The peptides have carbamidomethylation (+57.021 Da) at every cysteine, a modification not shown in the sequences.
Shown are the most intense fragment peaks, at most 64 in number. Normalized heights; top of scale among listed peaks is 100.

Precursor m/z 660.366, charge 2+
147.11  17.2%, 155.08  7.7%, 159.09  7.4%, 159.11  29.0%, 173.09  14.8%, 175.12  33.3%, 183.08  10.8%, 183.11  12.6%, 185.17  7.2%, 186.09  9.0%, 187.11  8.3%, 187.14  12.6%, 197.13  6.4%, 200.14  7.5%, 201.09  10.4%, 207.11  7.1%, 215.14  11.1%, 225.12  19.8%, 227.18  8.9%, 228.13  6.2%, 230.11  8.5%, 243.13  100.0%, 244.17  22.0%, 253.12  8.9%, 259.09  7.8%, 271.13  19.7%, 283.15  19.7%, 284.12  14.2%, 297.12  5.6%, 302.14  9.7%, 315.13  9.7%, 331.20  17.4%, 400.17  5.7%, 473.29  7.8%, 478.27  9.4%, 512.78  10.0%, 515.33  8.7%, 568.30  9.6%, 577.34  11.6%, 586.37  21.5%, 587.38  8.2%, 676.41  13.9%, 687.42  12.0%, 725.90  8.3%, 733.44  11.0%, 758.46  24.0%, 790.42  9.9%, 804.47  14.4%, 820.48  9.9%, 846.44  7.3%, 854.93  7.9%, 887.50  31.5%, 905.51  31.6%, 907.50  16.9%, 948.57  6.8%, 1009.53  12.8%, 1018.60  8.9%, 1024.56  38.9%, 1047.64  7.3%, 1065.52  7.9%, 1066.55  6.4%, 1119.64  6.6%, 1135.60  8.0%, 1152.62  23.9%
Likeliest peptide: EATLTQVVFSPK (almost certain, 99%)
Elemental formula: C60H98N14O19 | Bond coverage: 10 of 11 | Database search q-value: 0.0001 | Taxon: Bombyx mori | Precursor neutral mass: 1318.717 Da
Fragment assignments: y1 147.11 | a2 173.09 | b2-H2O 183.08 | b2 201.09 | y2 244.17 | b3-H2O 284.12 | b3 302.14 | y3 331.20 | y4 478.27 | y5 577.34 | y6 676.41 | y7 804.47 | y8-H2O 887.50 | y8 905.51 | y9 1018.60 | y10 1119.64

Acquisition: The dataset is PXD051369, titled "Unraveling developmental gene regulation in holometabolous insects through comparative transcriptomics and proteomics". The sample derives from Bombyx mori. The sample: material: whole animal; time: pupa, day 3 post-pupation; stage: pupa. Peptides were generated by digestion with trypsin. Run on Orbitrap Exploris 480, fragmented with HCD.